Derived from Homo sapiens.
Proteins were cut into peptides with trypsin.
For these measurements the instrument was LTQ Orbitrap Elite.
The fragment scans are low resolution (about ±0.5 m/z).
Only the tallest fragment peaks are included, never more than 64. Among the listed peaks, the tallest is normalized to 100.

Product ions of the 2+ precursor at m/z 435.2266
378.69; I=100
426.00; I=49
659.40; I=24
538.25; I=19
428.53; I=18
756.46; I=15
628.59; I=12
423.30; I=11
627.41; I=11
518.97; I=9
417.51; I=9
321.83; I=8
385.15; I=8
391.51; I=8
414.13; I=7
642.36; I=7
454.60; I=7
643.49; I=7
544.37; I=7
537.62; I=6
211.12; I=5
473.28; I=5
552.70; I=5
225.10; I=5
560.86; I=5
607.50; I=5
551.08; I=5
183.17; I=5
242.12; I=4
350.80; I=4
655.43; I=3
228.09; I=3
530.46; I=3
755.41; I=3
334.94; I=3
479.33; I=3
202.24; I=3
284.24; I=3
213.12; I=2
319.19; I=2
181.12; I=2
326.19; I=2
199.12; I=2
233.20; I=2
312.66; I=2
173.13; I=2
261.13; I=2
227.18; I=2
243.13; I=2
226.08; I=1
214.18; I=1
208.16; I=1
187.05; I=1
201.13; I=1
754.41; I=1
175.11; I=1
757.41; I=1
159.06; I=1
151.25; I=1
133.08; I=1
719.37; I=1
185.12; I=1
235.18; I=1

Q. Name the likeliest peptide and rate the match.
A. LPDAYER[+6.0201]
Match probability: 98%

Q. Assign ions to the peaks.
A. y1 (181.12), y3 (473.28), y4 (544.37), y5 (659.40), y6 (756.46), y6²⁺ (378.69), b2 (211.12), b3 (326.19), y5-NH3 (642.36), a2 (183.17), precursor-H2O²⁺ (426.00), y6 13C (757.41)

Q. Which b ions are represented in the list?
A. b2 and b3.